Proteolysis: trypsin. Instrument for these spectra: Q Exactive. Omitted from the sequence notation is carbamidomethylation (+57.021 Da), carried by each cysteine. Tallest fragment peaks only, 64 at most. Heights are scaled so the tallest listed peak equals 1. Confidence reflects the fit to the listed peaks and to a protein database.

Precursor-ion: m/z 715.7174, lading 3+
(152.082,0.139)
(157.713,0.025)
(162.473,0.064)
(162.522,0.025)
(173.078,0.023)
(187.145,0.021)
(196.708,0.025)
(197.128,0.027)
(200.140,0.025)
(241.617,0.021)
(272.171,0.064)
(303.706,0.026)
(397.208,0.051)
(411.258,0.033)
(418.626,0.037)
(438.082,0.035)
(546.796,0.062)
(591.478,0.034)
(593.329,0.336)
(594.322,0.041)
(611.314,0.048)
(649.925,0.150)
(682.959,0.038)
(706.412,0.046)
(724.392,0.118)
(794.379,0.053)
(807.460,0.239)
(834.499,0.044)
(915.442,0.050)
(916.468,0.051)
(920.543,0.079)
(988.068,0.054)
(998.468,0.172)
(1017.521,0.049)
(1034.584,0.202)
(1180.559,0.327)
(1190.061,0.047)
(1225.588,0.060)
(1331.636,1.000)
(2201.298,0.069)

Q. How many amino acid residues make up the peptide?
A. Peptide length = 19 residues.

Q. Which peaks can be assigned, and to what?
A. 397.208 y3, 593.329 y5, 706.412 y6, 807.460 y7, 920.543 y8, 1034.584 y9, 611.314 b6, 724.392 b7, 998.468 b9, 1225.588 b11, 197.128 b2-H2O, 187.145 a2, 411.258 TLPV internal

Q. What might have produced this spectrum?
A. TLTHSAICNLNITLPVYSK [99%]

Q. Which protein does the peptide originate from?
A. Ankyrin-2b isoform X1 (ank2b, A0A6P6PQP8, Carassius auratus), residues 1490 to 1508.

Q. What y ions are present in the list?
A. y3, y5, y6, y7, y8 and y9.

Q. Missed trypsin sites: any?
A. No missed cleavages.

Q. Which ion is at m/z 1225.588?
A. That's b11 at m/z 1225.588, in other words the first 11 residues (TLTHSAICNLN), charge 1+.